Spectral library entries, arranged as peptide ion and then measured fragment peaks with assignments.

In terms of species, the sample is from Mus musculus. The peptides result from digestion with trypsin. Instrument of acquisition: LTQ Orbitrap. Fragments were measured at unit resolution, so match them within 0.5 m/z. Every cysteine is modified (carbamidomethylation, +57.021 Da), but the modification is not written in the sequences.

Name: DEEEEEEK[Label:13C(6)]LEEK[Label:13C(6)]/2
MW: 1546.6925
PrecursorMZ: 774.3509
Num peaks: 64
241.2 7
245.1 6 b2
259.2 7
264.2 16 y2-H2O
282.3 15 y2
370.2 7
374.1 9 b3
388.3 7
393.3 18 y3-H2O
481.2 11
485.2 6 b4-H2O
503.1 7 b4
523.4 7 y8++
524.3 24 y4
578.8 23
587.8 24 y9++
640.5 7 y5-H2O
643.3 51
644.0 15
651.7 15
652.5 46 y10++
657.6 6
658.5 32 y5
698.7 6
707.9 48 y11-H2O++
708.6 11
717.0 100 y11++
725.1 7
734.7 12
743.1 13
744.2 8
746.5 7
751.7 10
752.6 7
755.7 15
756.7 25
761.3 32 b6
762.3 7 b6 isotope
764.8 35
765.7 86 parent-H2O++
766.5 7
787.5 17 y6
890.3 22 b7
891.5 9
898.4 8 y7-H2O
916.5 31 y7
1027.6 12 y8-H2O
1044.6 9
1045.6 38 y8
1046.6 9 y8 isotope
1049.4 25
1119.5 11 b9-H2O
1137.4 23 b9
1138.6 7
1156.6 9 y9-H2O
1162.6 9
1174.2 18
1174.8 10
1249.6 25 b10-NH3
1266.4 61
1267.6 17
1303.7 7 y10
1395.5 20 b11
1396.6 6 b11 isotope
Match probability: 99%

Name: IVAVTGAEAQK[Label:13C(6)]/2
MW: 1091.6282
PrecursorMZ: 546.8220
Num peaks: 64
185.2 8 a2
213.3 16
282.3 6
284.2 15 b3
299.2 5
355.2 18 a4
367.2 4
383.2 25 b4
397.7 5
399.4 5
400.1 9
417.1 9
446.1 8
453.3 5
454.7 22
464.5 9
466.2 12 b5-H2O
469.1 9
481.3 9 y4
484.1 21
503.6 6
509.5 10
510.5 10
511.3 5
515.9 5
517.7 5
519.3 9
523.2 6 b6-H2O
524.1 15
525.1 11
528.3 42
529.3 19
530.3 11
534.1 5
535.8 5
537.1 48
537.9 56 parent-H2O++
539.1 4
590.8 7
598.2 7
608.2 7
609.2 56 y6
610.3 4 y6 isotope
612.3 9 b7
613.4 5 b7 isotope
624.4 5
664.4 4
697.2 4
709.5 16
710.3 93 y7
723.3 4 b8-H2O
741.1 5
792.3 4 y8-NH3
794.3 54 b9-H2O
808.7 7
809.5 36 y8
811.7 8
856.6 5
879.6 27
880.4 100 y9
892.5 5
908.4 15
940.2 18
979.5 6 y10
Match probability: 99%